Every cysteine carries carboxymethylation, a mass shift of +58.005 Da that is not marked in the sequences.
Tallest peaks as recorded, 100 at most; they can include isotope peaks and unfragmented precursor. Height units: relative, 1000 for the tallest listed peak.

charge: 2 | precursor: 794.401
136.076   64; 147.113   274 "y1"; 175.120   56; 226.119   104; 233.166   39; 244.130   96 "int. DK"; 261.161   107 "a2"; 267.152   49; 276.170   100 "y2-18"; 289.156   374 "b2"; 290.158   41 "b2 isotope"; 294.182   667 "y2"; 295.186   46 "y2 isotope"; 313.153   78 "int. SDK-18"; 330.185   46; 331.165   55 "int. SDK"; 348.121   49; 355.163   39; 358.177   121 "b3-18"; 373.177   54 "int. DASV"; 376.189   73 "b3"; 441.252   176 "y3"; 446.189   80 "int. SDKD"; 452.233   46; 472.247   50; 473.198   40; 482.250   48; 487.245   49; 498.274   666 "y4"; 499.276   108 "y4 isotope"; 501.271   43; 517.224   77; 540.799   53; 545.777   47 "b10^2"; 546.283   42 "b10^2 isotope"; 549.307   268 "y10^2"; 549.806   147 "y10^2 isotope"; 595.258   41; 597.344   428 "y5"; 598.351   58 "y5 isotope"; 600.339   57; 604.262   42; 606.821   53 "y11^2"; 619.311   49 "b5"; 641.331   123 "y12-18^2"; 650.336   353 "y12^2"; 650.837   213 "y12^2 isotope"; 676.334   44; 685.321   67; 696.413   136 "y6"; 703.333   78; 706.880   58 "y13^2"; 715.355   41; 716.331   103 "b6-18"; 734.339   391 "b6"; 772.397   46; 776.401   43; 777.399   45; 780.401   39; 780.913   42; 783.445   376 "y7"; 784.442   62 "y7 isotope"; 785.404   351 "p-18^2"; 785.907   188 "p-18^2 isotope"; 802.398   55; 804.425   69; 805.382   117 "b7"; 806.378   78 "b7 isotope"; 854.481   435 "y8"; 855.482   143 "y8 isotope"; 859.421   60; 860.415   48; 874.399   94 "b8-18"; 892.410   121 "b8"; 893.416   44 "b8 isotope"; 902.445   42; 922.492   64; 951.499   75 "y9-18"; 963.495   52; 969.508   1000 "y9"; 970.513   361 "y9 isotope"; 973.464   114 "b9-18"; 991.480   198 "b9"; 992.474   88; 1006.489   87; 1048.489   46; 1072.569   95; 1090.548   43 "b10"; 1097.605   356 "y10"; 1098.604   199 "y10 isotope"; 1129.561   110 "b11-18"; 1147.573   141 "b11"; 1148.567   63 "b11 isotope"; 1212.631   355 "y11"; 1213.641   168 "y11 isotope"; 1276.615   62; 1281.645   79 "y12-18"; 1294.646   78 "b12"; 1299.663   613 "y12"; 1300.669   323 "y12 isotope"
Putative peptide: [Formyl]-FISDKDASVVGFFK (70%) or another sequence or form (30%)
Precursor neutral mass: 1586.787 Da

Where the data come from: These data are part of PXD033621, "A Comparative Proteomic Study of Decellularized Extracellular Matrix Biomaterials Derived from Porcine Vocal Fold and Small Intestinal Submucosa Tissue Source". Taxon: Sus scrofa. Sample conditions: material: vocal fold; treatment: decellularized. The digesting enzyme was trypsin. Analysis was carried out on Orbitrap Fusion.